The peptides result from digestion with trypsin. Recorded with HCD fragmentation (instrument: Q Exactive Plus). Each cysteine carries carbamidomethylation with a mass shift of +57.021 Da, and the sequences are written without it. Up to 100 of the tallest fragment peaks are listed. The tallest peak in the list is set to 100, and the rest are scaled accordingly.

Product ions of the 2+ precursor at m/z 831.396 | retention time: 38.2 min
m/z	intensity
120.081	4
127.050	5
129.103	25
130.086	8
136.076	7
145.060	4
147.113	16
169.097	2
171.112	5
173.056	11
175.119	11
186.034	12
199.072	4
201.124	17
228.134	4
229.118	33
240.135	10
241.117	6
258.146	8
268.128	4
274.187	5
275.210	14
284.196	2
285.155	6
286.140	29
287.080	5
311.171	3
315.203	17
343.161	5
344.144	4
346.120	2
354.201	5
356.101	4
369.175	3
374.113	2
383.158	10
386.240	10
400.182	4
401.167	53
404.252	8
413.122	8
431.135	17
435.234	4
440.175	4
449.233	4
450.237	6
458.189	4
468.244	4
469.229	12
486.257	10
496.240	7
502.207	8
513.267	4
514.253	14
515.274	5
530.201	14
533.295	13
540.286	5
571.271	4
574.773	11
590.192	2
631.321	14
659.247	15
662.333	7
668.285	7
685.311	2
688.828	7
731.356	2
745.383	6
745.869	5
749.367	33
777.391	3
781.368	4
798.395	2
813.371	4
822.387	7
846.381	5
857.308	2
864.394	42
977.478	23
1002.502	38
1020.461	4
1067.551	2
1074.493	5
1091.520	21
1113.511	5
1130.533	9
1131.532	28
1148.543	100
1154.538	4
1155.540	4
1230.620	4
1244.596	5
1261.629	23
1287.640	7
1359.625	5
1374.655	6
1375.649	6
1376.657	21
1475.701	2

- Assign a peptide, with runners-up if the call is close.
  GDLDLGNLDSEEEKK, almost certain

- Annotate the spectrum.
  129.103 [y1-H2O], 130.086 [y1-NH3], 145.060 [a2], 147.113 [y1], 171.112 [int LG], 173.056 [b2], 201.124 [int DL-CO], 228.134 [int NL], 229.118 [int DL], 258.146 [a3], 268.128 [b3-H2O], 275.210 [y2], 285.155 [int LGN], 286.140 [b3], 343.161 [int NLD], 344.144 [int DLD], 383.158 [b4-H2O], 386.240 [y3-H2O], 400.182 [int DLGN], 401.167 [b4], 404.252 [y3], 486.257 [a5], 496.240 [b5-H2O], 514.253 [b5], 515.274 [y4-H2O], 533.295 [y4], 571.271 [b6], 574.773 [y10++], 631.321 [y11++], 662.333 [y5], 668.285 [b7-NH3], 685.311 [b7], 688.828 [y12++], 731.356 [y6-H2O], 745.383 [y13++], 749.367 [y6], 781.368 [b8-NH3], 798.395 [b8], 822.387 [prec-H2O++], 846.381 [y7-H2O], 864.394 [y7], 977.478 [y8], 1074.493 [y9-NH3], 1091.520 [y9], 1130.533 [y10-H2O], 1131.532 [y10-NH3], 1148.543 [y10], 1244.596 [y11-NH3], 1261.629 [y11], 1359.625 [y12-NH3], 1376.657 [y12]